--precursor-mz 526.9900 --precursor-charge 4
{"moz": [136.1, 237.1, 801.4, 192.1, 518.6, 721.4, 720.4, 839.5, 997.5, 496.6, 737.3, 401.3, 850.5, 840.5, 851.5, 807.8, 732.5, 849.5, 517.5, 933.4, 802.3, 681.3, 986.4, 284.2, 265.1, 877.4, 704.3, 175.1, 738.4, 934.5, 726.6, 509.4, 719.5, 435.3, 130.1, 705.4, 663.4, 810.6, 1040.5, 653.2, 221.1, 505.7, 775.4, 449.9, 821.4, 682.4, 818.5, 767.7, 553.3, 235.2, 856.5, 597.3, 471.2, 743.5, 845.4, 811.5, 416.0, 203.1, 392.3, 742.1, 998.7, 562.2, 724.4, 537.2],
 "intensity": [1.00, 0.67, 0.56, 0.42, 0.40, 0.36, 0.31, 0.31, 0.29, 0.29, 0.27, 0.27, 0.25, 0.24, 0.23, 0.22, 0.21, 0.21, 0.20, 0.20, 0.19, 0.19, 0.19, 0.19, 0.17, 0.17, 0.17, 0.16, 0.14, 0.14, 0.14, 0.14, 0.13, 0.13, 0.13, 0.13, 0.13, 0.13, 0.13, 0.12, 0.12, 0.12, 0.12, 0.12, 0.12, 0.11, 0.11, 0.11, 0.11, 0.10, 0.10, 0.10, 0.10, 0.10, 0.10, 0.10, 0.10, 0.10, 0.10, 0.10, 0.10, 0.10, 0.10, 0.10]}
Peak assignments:
mz,ion
284.2,y2 +HK
704.3,y6
801.4,y7 +P
401.3,y7²⁺
997.5,y9 +PV
767.7,y15²⁺
839.5,y17²⁺ +GS
265.1,b2 +YT
653.2,b13²⁺
130.1,y1-NH3
237.1,a2
136.1,imm Y
802.3,y7 13C
Call: YTYGSSSGPHAPVPSAM[Oxidation]DHK
Certainty: good
Modifications: oxidation on M17; Molecular formula: C91H133N25O31S; Error: -0.5 ppm; Bonds covered: 7 of 19; Observed mass: 2103.931 Da; Order not shown by the fragments: Y1-T2, G4-S5, S6-A11, P12-V13, S15-D18, H19-K20

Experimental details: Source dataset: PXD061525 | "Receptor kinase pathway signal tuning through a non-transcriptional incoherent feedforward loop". The specimen is from Arabidopsis thaliana. Experimental condition: treatment: CLE45 peptide; material: roots; dose: 20 nM; time: 3 h treatment; extract: anti-GFP immunoprecipitate, gel lane 15-250 kDa. Protein cleavage by trypsin. Instrument for these spectra: Orbitrap Fusion. MS2 resolution: low (0.5 m/z tolerance).